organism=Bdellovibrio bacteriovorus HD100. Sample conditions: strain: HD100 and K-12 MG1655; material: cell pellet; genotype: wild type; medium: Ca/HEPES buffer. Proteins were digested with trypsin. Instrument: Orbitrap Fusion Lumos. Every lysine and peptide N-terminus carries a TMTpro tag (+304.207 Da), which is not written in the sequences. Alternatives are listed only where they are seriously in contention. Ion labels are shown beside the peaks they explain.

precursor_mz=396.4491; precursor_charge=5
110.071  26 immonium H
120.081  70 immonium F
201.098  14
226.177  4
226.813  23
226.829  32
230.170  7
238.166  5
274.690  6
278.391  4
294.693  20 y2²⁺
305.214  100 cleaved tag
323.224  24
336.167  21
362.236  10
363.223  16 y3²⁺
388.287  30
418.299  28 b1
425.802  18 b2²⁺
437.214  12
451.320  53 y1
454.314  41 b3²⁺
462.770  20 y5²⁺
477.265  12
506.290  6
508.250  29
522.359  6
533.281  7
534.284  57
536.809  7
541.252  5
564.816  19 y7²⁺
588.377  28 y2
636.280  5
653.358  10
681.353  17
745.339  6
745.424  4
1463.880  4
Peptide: LKGFAQHHK, 99%
Modifications: only the fixed ones
Bond coverage: 7 of 8
Organism: Bdellovibrio bacteriovorus
Precursor neutral mass: 1977.209 Da
Order taken from the database: A5-Q6